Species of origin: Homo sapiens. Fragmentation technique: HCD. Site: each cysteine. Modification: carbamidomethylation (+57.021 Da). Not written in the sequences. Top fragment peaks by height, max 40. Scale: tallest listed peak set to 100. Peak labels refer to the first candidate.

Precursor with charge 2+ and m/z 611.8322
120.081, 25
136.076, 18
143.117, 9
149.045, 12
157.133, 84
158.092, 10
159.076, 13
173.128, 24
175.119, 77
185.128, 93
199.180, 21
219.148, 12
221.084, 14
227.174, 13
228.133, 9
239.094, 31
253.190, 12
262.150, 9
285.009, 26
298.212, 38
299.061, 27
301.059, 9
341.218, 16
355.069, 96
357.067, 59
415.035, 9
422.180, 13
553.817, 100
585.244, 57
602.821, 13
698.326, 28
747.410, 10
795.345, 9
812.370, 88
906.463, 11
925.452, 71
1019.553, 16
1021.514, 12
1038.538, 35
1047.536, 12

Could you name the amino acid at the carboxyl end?
Residue: arginine (R).

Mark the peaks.
  175.12 y1 +R
  262.15 y2 +S
  422.18 y3 +C
  585.24 y4 +Y
  698.33 y5 +I
  812.37 y6 +N
  925.45 y7 +L
  1038.54 y8 +I
  185.13 b2 +AI
  298.21 b3 +I
  158.09 y1-NH3
  795.35 y6-NH3
  1021.51 y8-NH3
  157.13 a2
  199.18 int II-CO
  227.17 int II
  228.13 int LN
  341.22 int ILN
  136.08 Imm-Y

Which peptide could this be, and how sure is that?
- AIILNIYCSR [high]

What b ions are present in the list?
b2 and b3.